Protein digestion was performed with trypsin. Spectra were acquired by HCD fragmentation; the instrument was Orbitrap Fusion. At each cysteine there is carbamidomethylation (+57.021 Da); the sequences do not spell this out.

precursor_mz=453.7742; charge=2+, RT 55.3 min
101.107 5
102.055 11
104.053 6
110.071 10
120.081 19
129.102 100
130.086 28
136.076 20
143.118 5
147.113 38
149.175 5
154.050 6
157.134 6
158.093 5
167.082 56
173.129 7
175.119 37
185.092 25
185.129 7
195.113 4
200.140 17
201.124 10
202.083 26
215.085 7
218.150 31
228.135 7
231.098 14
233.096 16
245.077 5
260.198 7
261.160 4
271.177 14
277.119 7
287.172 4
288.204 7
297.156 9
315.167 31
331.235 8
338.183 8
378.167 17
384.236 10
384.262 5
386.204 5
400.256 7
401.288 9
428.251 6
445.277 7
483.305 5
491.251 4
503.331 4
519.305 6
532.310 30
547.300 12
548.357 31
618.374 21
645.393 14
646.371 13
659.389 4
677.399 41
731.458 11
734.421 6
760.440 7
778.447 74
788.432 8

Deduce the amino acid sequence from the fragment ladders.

The precursor m/z of 453.7742 at charge 2+ translates to a neutral mass of 905.534 Da.

y series, C-terminal end first, starting from the mass of water plus a proton (19.018):
y1 175.119: +156.101 = R
y2 288.204: +113.085 = L/I
y3 401.288: +113.084 = L/I
y4 548.357: +147.069 = F
y5 677.399: +129.042 = E
y6 778.447: +101.048 = T
From the final y ion to the full peptide (MH+): 128.09 = K

Peptide matched to the spectrum: KTEFIIR, computed mass 905.533 Da. The masses do not tell L from I, so that choice is not read from the ladders.

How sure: firm, 99%
Assigned peaks:
* 175.119 = y_1
* 288.204 = y_2
* 401.288 = y_3
* 548.357 = y_4
* 677.399 = y_5
* 778.447 = y_6
* 158.093 = y_1-NH3
* 271.177 = y_2-NH3
* 384.262 = y_3-NH3
* 659.389 = y_5-H2O
* 760.440 = y_6-H2O
* 101.107 = a_1
* 378.167 = internal TEF
* 491.251 = internal TEFI
* 102.055 = immonium E
* 120.081 = immonium F